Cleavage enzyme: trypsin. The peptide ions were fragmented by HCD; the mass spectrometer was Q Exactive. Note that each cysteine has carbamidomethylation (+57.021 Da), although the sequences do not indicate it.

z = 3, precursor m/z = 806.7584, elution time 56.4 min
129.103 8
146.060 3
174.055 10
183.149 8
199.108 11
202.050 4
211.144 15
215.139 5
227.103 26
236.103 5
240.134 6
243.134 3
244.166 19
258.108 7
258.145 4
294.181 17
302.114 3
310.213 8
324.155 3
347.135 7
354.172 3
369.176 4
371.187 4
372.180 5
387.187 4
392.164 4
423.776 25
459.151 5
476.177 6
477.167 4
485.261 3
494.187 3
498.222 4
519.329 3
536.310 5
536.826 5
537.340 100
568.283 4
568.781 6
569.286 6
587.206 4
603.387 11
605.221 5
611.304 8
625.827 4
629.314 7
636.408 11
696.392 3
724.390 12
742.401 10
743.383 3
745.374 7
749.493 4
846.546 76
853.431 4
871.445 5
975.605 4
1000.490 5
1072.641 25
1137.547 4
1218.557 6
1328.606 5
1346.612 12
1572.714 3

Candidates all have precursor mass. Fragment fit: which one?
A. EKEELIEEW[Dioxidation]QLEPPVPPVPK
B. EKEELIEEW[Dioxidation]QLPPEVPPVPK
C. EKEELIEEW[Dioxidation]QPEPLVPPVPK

(C)
b and y ions matched in the spectrum: 13 for A, 13 for B and 17 for C.

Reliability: 0.90
Fragment assignments:
  537.340 y5
  846.546 y8
  227.103 internal PE
  1072.641 y10
  423.776 y8++
  244.166 y2
  294.181 internal VPP
  211.144 internal PL
  1346.612 b10
  724.390 b6-H2O
  636.408 y6
  603.387 internal PLVPPV
  199.108 internal PE-CO
  742.401 b6
  611.304 b5-H2O
  183.149 internal PL-CO
  310.213 internal PLV
  129.103 y1-H2O
  629.314 b5
  347.135 internal W[Dioxidation]Q
  240.134 b2-H2O
  476.177 internal EW[Dioxidation]Q
  1218.557 b9
  1000.490 b8
  215.139 internal EL-CO
  605.221 internal EEW[Dioxidation]Q
  536.826 y10++
  1328.606 b10-H2O
  536.310 internal PEPLV
  372.180 internal EEL
  871.445 b7
  498.222 b4-H2O
  369.176 b3-H2O
  749.493 y7
  387.187 b3
  258.145 b2
  853.431 b7-H2O
  485.261 internal EELI
  324.155 internal PEP
  1572.714 b12
  243.134 internal EL